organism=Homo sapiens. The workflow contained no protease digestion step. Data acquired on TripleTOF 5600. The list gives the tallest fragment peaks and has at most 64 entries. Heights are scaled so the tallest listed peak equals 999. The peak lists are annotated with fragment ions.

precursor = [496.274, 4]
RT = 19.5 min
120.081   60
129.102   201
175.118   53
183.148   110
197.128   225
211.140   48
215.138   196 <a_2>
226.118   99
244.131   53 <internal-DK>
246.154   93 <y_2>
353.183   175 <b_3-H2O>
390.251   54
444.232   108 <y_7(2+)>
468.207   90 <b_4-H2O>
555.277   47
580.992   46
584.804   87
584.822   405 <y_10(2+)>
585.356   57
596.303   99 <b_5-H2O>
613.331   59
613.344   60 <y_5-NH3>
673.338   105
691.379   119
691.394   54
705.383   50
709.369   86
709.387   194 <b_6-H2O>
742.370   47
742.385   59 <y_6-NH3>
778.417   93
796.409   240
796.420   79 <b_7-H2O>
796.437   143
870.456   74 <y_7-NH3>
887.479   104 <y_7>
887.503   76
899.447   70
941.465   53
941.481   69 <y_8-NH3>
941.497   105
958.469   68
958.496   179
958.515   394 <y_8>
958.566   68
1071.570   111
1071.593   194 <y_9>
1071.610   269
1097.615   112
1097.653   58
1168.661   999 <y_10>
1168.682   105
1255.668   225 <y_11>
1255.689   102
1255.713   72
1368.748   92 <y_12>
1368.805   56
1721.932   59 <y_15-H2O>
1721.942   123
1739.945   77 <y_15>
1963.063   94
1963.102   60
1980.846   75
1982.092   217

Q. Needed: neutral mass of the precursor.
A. M = (m/z − 1.00728) × 4 = 1981.067 Da.

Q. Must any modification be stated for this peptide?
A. Modifications to report: none.

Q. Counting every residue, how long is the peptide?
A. It contains 17 residues.

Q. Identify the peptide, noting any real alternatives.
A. ELQDKLSPLAQELRDRA
Conf.: confident

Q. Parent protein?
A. Apolipoprotein A-I (APOA1, P15497, Bos taurus), residues 159 to 175.

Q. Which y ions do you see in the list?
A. y2, y7, y8, y9, y10, y11, y12 and y15.

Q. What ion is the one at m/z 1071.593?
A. It is y_9 at m/z 1071.593: the last 9 residues (LAQELRDRA), charge 1+.

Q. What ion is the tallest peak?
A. m/z 1168.661 is identified as y_10, representing the last 10 residues (PLAQELRDRA), charge 1+.